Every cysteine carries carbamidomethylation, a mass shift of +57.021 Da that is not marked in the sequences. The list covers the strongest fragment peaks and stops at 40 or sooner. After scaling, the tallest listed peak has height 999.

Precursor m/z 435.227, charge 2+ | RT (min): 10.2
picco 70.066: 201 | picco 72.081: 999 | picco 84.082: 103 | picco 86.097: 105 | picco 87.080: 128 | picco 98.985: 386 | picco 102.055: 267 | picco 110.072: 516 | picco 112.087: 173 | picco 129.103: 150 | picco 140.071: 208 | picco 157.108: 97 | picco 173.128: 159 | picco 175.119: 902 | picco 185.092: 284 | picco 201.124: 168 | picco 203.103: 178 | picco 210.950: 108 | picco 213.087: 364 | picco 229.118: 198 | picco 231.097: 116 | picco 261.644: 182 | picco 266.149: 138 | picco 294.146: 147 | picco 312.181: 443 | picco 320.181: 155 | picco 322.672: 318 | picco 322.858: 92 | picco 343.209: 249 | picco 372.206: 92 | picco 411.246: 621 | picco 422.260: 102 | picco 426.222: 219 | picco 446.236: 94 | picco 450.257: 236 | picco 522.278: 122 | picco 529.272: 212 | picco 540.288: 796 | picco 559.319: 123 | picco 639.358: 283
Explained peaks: V immonium 72.081, a1 102.055, H immonium 110.072, R-NH3 immonium 112.087, y1-H2O 157.108, TV-CO internal 173.128, y1 175.119, TV internal 201.124, a2 203.103, b2-H2O 213.087, VE internal 229.118, b2 231.097, y4-H2O(2+) 261.644, y2 312.181, y5(2+) 320.181, y3 411.246, parent-H2O(2+) 426.222, y4-H2O 522.278, y4 540.288, y5 639.358
Best match: ETVEVHR (99%)
Modifications: none; Protein: GntR-family transcriptional regulator (FRAAL3126, Q0RL35); Precursor neutral mass: 868.439 Da; Residues whose order the peaks leave open: E1-T2

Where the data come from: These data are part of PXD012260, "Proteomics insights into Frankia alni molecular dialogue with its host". The sample comes from Frankia alni ACN14a. Recorded for this sample: strain: ACN14a. Digest: trypsin. The spectra were recorded on Q Exactive.